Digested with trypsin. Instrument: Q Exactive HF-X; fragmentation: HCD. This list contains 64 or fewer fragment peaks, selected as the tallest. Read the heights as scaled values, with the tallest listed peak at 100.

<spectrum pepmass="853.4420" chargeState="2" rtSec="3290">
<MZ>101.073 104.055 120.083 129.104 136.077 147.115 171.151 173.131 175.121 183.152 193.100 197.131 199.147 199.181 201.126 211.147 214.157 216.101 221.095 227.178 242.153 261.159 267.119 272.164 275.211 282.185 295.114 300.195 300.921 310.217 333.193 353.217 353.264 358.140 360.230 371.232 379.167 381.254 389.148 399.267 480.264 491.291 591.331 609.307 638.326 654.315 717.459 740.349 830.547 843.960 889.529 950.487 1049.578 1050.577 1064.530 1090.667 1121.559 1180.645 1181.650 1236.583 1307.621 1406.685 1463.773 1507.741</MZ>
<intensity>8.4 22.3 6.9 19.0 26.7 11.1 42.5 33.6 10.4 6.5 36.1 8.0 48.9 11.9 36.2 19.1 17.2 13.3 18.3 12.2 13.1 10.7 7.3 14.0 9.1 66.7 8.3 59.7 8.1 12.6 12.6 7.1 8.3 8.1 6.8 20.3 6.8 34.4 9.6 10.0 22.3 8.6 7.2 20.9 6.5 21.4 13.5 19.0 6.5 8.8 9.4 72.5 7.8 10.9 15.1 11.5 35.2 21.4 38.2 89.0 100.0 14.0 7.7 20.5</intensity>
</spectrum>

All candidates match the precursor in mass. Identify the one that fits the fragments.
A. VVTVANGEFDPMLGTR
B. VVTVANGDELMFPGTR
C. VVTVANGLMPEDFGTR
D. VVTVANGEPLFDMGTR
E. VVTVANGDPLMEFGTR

Answer: E
Series b and y, matched ions: 10 for A, 11 for B, 11 for C, 10 for D and 14 for E.

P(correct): 99%
Peak labels: 175.121: y1, 333.193: y3, 480.264: y4, 609.307: y5, 740.349: y6, 950.487: y8, 1236.583: y11, 1307.621: y12, 654.315: y12^2+, 1406.685: y13, 1507.741: y14, 199.147: b2, 300.195: b3, 399.267: b4, 282.185: b3-18, 381.254: b4-18, 171.151: a2, 173.131: internal VT-28, 183.152: internal PL-28, 201.126: internal VT, 211.147: internal PL, 272.164: internal TVA, 358.140: internal ANGD, 371.232: internal VTVA, 104.055: immonium M, 120.083: immonium F
Probably mixed in: GYMSQYMVTDNDKMEANLDNPYILITDKK/4 at m/z 853.41, with 147.115: y1, 221.095: b2, 275.211: y2, 491.291: y4, 717.459: y6, 830.547: y7, 1090.667: y9